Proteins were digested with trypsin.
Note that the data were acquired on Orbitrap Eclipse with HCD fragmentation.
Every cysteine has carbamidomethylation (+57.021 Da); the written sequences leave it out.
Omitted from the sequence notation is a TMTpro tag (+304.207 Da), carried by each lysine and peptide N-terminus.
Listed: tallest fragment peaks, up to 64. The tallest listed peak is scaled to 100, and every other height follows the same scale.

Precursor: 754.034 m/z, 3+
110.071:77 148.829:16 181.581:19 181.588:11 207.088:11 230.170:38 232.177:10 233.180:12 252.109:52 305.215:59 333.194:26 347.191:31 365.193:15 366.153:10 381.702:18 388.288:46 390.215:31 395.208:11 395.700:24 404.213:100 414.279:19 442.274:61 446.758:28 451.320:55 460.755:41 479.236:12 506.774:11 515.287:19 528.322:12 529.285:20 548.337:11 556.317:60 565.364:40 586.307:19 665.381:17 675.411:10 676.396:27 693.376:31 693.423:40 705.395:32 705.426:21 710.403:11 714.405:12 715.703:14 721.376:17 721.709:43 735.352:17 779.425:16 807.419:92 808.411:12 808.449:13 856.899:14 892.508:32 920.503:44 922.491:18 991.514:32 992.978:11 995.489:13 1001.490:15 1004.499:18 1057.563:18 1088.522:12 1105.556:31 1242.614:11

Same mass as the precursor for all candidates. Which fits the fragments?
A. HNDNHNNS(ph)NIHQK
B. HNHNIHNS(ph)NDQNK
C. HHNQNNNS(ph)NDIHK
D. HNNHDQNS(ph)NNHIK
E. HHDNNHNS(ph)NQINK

Candidate B, HNHNIHNS(ph)NDQNK. b and y ion matches: 3 for A, 16 for B, 4 for C, 5 for D and 4 for E.

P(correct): 99%
Annotation: 110.071: imm. H, 252.109: int(NH), 305.215: intact tag, 347.191: b3 2+, 365.193: int(HNI), 366.153: int(NHN), 395.208: b4-H2O 2+, 395.700: b4-NH3 2+, 404.213: b4 2+, 414.279: a1, 442.274: b1, 451.320: y1, 460.755: b5 2+, 479.236: int(NHNI), 528.322: a2, 529.285: b6 2+, 548.337: y2-NH3, 556.317: b2, 565.364: y2, 586.307: b7 2+, 665.381: a3, 675.411: y3-H2O, 676.396: y3-NH3, 693.376: b3, 693.423: y3, 721.376: precursor-H3PO4 3+, 721.709: precursor-H3PO4 3+ iso1, 735.352: b10-H3PO4 2+, 779.425: a4, 807.419: b4, 808.449: y4, 892.508: a5, 920.503: b5, 922.491: y5, 991.514: y6-H3PO4, 1057.563: b6, 1105.556: y7-H3PO4, 1242.614: y8-H3PO4